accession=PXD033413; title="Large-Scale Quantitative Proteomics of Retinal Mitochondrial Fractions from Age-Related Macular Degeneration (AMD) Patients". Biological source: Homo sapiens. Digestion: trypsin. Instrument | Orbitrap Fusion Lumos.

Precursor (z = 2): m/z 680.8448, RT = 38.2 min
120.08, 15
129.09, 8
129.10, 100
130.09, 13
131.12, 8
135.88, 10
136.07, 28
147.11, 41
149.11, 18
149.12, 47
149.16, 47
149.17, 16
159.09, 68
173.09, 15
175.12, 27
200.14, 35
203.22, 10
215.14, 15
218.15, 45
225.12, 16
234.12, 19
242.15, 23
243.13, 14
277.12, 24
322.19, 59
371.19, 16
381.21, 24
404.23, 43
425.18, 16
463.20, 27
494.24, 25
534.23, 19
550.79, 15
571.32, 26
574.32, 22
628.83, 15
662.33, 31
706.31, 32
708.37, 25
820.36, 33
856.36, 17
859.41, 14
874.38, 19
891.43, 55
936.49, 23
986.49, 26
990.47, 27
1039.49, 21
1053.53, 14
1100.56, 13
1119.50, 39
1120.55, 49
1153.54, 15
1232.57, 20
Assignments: 175.12 y(1) +R, 322.19 y(2) +F, 494.24 y(4) +GD, 706.31 y(6) +PD, 820.36 y(7) +N, 990.47 y(9) +VA, 1119.50 y(10) +E, 1232.57 y(11) +I, 1039.49 b(10), 120.08 imm(F)
Peptide matches:
1. KIEVANPDGDFR (confidence 0.99)
Modifications: none | Theoretical neutral mass: 1359.6783 Da | Matched intensity: 21% | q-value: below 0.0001